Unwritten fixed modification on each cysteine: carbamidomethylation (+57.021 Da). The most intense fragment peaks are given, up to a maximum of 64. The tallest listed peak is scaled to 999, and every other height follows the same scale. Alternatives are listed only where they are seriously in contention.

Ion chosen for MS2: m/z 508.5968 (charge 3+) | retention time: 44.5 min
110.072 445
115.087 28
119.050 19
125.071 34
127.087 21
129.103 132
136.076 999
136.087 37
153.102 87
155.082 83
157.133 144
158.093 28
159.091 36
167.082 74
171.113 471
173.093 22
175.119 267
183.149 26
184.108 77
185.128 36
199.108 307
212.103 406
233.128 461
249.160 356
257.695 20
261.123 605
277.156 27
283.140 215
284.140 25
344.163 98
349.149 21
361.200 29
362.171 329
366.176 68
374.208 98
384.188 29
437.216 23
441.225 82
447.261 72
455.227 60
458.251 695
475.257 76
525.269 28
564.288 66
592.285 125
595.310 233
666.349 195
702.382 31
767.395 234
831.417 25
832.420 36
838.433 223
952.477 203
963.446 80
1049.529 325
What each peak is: 175.119: y1 +R; 361.200: y2 +W; 458.251: y3 +P; 595.310: y4 +H; 666.349: y5 +A; 767.395: y6 +T; 838.433: y7 +A; 952.477: y8 +N; 1049.529: y9 +P; 525.269: y9++; 199.108: b2 +TP; 362.171: b3 +Y; 475.257: b4 +I; 158.093: y1-NH3; 441.225: y3-NH3; 344.163: b3-H2O; 171.113: a2; 447.261: a4; 155.082: internal AT-H2O; 173.093: internal AT; 184.108: internal PN-CO; 212.103: internal PN; 233.128: internal PY-CO; 249.160: internal YI-CO; 261.123: internal PY; 277.156: internal YI; 283.140: internal PNA; 284.140: internal PW; 374.208: internal PYI; 384.188: internal PNAT; 455.227: internal PNATA; 592.285: internal PNATAH; 110.072: imm(H); 136.076: imm(Y); 159.091: imm(W)
Best match: TPYIPNATAHPWR [confident]
Elemental formula: C71H102N20O18 | Precursor error: +0.3 ppm | Backbone bonds with an ion: 11 of 12 | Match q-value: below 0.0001 | Order not shown by the fragments: T1-P2

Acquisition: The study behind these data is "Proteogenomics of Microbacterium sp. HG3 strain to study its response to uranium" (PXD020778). This sample is of Microbacterium sp. origin. Experimental condition: strain: HG3. Enzymatic digestion was performed using trypsin. Mass spectrometer used: Q Exactive HF.